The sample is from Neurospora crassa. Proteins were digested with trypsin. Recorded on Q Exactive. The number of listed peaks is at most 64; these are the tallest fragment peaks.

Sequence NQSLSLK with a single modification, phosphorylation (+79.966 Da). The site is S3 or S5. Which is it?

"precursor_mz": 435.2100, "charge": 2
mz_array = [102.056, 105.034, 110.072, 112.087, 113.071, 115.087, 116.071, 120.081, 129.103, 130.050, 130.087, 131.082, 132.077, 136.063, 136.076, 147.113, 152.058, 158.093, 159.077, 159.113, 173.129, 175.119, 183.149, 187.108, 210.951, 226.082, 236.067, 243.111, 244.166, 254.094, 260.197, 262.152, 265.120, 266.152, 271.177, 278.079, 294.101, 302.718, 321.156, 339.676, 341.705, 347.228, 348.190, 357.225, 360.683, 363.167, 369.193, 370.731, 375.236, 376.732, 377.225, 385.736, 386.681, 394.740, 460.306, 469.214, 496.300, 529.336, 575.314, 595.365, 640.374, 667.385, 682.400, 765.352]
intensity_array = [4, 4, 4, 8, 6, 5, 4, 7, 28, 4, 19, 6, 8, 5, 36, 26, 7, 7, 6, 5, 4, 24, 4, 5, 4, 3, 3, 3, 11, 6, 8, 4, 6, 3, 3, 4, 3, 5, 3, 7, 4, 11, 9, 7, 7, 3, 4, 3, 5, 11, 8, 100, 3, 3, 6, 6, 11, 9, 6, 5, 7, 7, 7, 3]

Site assignment: S3 (NQS[+79.9663]LSLK). The ions y(3) at 347.228 and y(4) at 460.306 fit S3 and not S5.

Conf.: probable
Alternative assignments: QNS[+79.9663]SILK [outside chance]
Labelled peaks (first sequence): 129.103 y(1)-18, 147.113 y(1), 130.087 y(1)-17, 347.228 y(3), 529.336 y(5)-98, 260.197 y(2), 460.306 y(4), 226.082 b(2)-17, 243.111 b(2)